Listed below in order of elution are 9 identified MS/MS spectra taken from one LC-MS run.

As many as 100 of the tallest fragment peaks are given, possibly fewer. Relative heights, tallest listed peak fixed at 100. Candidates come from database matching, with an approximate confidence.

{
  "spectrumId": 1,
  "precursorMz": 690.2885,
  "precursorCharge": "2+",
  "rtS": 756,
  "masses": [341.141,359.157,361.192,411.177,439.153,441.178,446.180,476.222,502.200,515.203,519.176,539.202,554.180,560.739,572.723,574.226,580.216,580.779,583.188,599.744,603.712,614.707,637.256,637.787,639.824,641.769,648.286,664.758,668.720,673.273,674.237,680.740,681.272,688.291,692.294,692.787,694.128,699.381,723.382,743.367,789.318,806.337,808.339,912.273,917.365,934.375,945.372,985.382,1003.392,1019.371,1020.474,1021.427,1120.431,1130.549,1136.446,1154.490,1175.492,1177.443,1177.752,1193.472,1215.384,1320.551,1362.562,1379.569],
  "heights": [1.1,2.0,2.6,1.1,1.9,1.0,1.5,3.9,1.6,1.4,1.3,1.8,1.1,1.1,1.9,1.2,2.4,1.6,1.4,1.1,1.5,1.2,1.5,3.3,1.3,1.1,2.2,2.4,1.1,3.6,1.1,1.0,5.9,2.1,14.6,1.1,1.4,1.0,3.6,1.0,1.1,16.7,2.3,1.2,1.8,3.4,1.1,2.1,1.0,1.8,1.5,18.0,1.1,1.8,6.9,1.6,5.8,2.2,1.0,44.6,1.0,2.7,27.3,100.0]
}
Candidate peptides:
1. SVGDSQNSEDWR - very high
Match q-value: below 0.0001; Stretches of unproven order: S1-V2, S8-E9, W11-R12
Marked peaks: b4-H2O = 341.141 | b4 = 359.157 | y2 = 361.192 | b5 = 446.180 | y3 = 476.222 | precursor-H2O 2+ = 681.272 | b7 = 688.291 | y5 = 692.294 | y6-NH3 = 789.318 | y6 = 806.337 | y7-NH3 = 917.365 | b10 = 1019.371 | y8 = 1021.427 | y9 = 1136.446 | y10-H2O = 1175.492 | y10 = 1193.472 | precursor = 1379.569

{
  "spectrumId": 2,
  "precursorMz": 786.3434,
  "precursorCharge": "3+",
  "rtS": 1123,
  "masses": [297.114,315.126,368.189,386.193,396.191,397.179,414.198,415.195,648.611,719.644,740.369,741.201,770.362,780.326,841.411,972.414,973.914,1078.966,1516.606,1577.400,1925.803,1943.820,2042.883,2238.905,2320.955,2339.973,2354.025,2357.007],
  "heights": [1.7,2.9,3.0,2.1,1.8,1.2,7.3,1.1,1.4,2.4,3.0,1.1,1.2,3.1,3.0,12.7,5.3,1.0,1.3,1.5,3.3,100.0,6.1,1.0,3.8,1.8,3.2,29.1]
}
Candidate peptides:
1. EANVPEETDAEMAETPTETHR - high
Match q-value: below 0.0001; Stretches of unproven order: E1-A2, P5-E14, P16-R21
Marked peaks: b3-H2O = 297.114 | b3 = 315.126 | b4-H2O = 396.191 | b4 = 414.198 | y19 3+ = 719.644 | y6 = 740.369 | precursor-H2O 3+ = 780.326 | y7 = 841.411 | y17 2+ = 972.414 | y19 2+ = 1078.966 | b14 = 1516.606 | y17-H2O = 1925.803 | y17 = 1943.820 | y18 = 2042.883 | precursor = 2357.007

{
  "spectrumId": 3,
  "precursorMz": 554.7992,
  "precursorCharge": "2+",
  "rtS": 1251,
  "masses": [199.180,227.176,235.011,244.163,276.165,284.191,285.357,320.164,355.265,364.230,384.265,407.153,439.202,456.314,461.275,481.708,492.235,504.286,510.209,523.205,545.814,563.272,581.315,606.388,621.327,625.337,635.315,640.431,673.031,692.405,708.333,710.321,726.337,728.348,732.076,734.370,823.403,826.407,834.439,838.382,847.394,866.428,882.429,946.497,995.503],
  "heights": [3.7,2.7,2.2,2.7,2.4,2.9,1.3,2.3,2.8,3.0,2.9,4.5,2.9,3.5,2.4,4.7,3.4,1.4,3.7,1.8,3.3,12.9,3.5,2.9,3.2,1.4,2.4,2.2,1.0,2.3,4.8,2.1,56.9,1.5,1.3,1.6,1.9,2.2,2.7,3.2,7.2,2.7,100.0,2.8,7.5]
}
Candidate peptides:
1. LIGVYATDTR - very high
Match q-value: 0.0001; Stretches of unproven order: T7-D8, T9-R10
Marked peaks: a2 = 199.180 | b2 = 227.176 | y2 = 276.165 | b3 = 284.191 | y4 = 492.235 | y5 = 563.272 | y6-H2O = 708.333 | y6 = 726.337 | y8 = 882.429 | y9 = 995.503

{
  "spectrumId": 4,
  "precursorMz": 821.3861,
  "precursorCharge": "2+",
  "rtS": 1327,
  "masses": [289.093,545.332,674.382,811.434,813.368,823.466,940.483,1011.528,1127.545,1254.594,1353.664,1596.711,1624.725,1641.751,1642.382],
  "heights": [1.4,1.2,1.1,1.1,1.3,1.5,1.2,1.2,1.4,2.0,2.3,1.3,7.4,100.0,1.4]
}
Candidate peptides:
1. C(cam)QVQDAEHELGSLR - high
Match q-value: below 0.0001; Stretches of unproven order: C1-Q2, Q4-D5, L10-R14
Marked peaks: b2 = 289.093 | y5 = 545.332 | y6 = 674.382 | y7 = 811.434 | y8 = 940.483 | y9 = 1011.528 | y11 = 1254.594 | y12 = 1353.664 | precursor = 1641.751

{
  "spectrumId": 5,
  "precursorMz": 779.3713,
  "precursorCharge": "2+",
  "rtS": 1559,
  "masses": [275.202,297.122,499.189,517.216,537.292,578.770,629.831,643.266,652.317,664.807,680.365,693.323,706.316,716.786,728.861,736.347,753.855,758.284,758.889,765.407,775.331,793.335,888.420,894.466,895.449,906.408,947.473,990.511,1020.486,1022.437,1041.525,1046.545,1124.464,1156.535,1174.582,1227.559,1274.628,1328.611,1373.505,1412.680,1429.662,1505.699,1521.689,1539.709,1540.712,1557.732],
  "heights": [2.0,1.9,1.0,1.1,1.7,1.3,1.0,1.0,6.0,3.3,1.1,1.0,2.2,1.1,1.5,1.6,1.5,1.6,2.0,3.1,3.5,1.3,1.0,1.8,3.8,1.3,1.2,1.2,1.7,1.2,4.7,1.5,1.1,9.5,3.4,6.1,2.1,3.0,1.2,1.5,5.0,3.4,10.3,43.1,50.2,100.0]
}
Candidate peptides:
1. QTTADFEIDFDKK - high
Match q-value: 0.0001; Stretches of unproven order: F10-D11
Marked peaks: y2 = 275.202 | b5 = 517.216 | y4 = 537.292 | y9 2+ = 578.770 | y5 = 652.317 | y11 2+ = 664.807 | b12 2+ = 706.316 | y6 = 765.407 | b7-H2O = 775.331 | b7 = 793.335 | b8-H2O = 888.420 | y7 = 894.466 | b8 = 906.408 | y8 = 1041.525 | y9 = 1156.535 | y10 = 1227.559 | y11 = 1328.611 | y12 = 1429.662 | precursor = 1557.732

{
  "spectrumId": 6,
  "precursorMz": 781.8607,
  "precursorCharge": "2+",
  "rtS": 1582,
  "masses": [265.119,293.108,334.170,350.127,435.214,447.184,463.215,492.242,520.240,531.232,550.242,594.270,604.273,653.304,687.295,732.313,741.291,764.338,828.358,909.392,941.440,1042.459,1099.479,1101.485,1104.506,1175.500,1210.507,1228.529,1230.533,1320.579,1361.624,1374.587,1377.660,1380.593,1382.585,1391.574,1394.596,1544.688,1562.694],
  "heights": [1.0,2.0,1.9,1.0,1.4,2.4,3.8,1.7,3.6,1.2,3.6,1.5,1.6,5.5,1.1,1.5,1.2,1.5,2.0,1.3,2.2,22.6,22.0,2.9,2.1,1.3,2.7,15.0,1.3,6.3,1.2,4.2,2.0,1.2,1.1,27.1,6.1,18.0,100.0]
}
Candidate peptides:
1. ELDTYLHNDEWK - high
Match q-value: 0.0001; Stretches of unproven order: E1-L2, D3-T4, H7-D9, W11-K12
Marked peaks: y9-H2O 2+ = 594.270 | y6 = 828.358 | y7 = 941.440 | b9 = 1101.485 | y8 = 1104.506 | b10 = 1230.533 | y10 = 1320.579
Another precursor seems to contribute: VAYEGPYEGNGMFK (2+, m/z 781.35): b4 = 463.215 | b5 = 520.240 | y6 = 653.304 | b8 = 909.392 | y9 = 1042.459 | y10 = 1099.479 | y11 = 1228.529

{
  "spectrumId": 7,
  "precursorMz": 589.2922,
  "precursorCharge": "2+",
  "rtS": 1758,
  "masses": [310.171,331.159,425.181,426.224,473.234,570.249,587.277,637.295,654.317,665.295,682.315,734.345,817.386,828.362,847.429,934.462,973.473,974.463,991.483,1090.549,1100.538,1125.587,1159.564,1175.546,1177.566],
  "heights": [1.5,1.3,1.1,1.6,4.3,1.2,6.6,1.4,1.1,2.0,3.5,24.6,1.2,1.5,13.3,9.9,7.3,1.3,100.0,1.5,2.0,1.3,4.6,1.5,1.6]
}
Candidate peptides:
1. SVGSIFNYYK - very high
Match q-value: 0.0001; Stretches of unproven order: Y9-K10
Marked peaks: y2 = 310.171 | b4 = 331.159 | internal FNY = 425.181 | y3 = 473.234 | y4-NH3 = 570.249 | y4 = 587.277 | y5 = 734.345 | y6 = 847.429 | y7 = 934.462 | y8-H2O = 973.473 | y8-NH3 = 974.463 | y8 = 991.483 | y9 = 1090.549

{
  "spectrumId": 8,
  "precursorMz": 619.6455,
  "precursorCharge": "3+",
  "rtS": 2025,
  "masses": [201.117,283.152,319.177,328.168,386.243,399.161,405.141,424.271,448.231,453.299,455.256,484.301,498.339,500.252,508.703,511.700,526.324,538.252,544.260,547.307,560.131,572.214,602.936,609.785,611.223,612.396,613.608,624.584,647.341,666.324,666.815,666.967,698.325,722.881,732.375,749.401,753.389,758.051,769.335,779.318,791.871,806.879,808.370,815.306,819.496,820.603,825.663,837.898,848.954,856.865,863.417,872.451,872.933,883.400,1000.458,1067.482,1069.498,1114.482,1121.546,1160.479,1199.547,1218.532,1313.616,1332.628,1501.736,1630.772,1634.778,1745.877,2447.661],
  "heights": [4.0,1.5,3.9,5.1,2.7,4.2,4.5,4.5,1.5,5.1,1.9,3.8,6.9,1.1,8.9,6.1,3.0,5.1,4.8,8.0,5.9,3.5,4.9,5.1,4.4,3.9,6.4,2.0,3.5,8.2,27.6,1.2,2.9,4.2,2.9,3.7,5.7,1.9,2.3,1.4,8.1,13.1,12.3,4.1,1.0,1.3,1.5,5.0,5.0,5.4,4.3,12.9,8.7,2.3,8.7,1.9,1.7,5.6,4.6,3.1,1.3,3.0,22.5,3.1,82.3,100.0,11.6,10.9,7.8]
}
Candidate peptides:
1. LLEGLLSMDHTTLNGSR - high
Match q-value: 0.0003; Stretches of unproven order: G4-L5, S7-T11, T12-N14, G15-R17
Marked peaks: y3 = 319.177 | b5 = 526.324 | y11 2+ = 609.785 | y6 = 647.341 | y12 2+ = 666.324 | y15-H2O 2+ = 806.879 | y16-H2O 2+ = 863.417 | y16 2+ = 872.451 | y10-NH3 = 1114.482 | y11 = 1218.532 | y12-H2O = 1313.616 | y14 = 1501.736 | y15 = 1630.772

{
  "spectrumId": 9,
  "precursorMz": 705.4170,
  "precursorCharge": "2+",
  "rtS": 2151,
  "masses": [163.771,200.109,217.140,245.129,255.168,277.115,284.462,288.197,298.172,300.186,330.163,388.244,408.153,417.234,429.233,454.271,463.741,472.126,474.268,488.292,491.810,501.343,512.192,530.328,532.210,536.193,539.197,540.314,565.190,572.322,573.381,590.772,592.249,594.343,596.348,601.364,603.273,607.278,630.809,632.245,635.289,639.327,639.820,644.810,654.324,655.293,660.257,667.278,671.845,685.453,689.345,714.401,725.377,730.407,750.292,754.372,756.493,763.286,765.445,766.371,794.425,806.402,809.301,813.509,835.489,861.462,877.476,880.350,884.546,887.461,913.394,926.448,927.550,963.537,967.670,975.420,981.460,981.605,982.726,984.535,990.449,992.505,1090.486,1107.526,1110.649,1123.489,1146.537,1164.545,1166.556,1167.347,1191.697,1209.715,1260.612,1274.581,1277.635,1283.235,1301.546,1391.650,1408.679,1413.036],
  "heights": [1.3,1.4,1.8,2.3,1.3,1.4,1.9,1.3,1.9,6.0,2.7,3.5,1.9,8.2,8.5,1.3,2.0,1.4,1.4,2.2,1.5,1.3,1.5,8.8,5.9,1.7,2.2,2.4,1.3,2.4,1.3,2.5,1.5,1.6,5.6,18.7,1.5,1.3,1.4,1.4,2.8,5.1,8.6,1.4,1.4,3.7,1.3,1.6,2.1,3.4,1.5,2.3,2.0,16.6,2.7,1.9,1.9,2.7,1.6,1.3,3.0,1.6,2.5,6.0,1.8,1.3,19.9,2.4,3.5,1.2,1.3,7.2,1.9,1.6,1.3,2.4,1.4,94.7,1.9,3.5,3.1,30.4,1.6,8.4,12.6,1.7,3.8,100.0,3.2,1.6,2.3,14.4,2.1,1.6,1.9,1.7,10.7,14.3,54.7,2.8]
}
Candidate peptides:
1. SIVEPAGALALAGLK - very high
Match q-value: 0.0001; Stretches of unproven order: S1-I2, L9-A10, L11-K15
Marked peaks: b3 = 300.186 | b4 = 429.233 | y5 = 501.343 | y13-H2O 2+ = 596.348 | y7 = 685.453 | b8 = 725.377 | y8 = 756.493 | y9 = 813.509 | y10 = 884.546 | y11 = 981.605 | y12 = 1110.649 | y13-H2O = 1191.697 | y13 = 1209.715
Another precursor seems to contribute: MIGDDFEALELR (2+, m/z 704.84): b2 = 245.129 | y4 = 530.328 | y5 = 601.364 | y6 = 730.407 | y7 = 877.476 | y8 = 992.505 | y9 = 1107.526 | y10 = 1164.545 | y11 = 1277.635

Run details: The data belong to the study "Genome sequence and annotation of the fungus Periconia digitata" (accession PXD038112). Sample organism: Periconia digitata. Conditions of this sample: strain: Y3 (CNCM I-4278); material: mycelium. The peptides result from digestion with trypsin. Which instrument? timsTOF Pro.